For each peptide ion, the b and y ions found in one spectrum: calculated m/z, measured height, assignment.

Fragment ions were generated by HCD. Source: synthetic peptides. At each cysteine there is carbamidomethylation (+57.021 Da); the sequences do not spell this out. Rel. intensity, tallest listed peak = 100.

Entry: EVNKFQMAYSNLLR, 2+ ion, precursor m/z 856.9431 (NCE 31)
175.119 15 "y1",
229.118 10 "b2",
288.203 6 "y2",
343.161 11 "b3",
401.287 3 "y3",
471.256 9 "b4",
515.330 6 "y4",
602.362 18 "y5",
618.325 24 "b5",
685.866 25 "y11^2",
713.345 1 "b12^2",
742.888 31 "y12^2",
746.383 9 "b6",
765.425 30 "y6",
792.422 5 "y13^2",
836.462 49 "y7",
877.424 3 "b7",
948.461 3 "b8",
967.503 60 "y8",
1095.562 94 "y9",
1111.524 2 "b9",
1242.630 100 "y10",
1370.725 8 "y11",
1484.768 6 "y12"

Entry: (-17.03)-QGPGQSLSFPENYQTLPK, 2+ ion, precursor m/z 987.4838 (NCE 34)
147.113 18 "y1",
244.166 100 "y2",
266.114 33 "b3",
323.135 60 "b4",
357.250 9 "y3",
451.194 73 "b5",
458.297 12 "y4",
538.226 54 "b6",
586.356 7 "y5",
738.342 5 "b8",
749.419 6 "y6",
863.462 5 "y7",
992.505 3 "y8",
1089.557 64 "y9",
1236.626 13 "y10",
1323.658 16 "y11",
1436.742 4 "y12",
1523.774 5 "y13"

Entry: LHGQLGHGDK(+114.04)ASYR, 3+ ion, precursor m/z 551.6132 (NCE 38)
175.119 22 "y1",
251.150 68 "b2",
308.172 11 "b3",
338.182 8 "y2",
425.214 23 "y3",
427.212 2 "y6^2",
436.230 7 "b4",
496.251 31 "y4",
524.252 51 "y8^2",
552.763 23 "y9^2",
606.336 6 "b6",
609.305 23 "y10^2",
673.334 10 "y11^2",
701.845 54 "y12^2",
738.389 43 "y5",
770.374 6 "y13^2",
853.416 25 "y6",
910.438 100 "y7",
1047.497 20 "y8",
1104.518 33 "y9",
1217.602 13 "y10"